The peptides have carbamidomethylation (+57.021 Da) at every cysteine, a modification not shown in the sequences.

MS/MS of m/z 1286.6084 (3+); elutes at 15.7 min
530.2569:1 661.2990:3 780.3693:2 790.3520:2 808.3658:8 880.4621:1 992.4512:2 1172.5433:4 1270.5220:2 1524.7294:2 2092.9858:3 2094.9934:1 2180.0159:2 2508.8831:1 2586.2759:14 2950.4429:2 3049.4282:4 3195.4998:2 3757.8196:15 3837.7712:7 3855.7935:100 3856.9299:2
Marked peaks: y7 = 880.46; y18 = 2092.99; y19 +S = 2180.02; y23 = 2586.28; y27^2+ = 1524.73; y28 +F = 3195.50; b5 = 530.26; b6 +M = 661.30; b7 +F = 808.37; b9 +PS = 992.45; b11 +PT(+79.97) = 1270.52; y27-H3PO4 = 2950.44; b7-H2O = 790.35; b11-H3PO4 = 1172.54; a7 = 780.37; prec = 3855.79
Ranked matches:
* SKNAEMFPSPT(+79.97)PPLVSPTAVIEEENDDSVREFSR with an M+2 precursor (uncertain)
Observed mass: 3856.803 Da (M+2 peak)

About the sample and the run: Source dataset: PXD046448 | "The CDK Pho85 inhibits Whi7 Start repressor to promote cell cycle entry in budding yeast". The sample comes from Saccharomyces cerevisiae. Anti-HA immunoprecipitation of Whi7-HA, SP3 cleanup, trypsin digestion, TiO2 phosphopeptide enrichment, Evosep One LC, timsTOF Flex ddaPASEF positive mode. Recorded for this sample: genotype: wild type. enzyme=trypsin.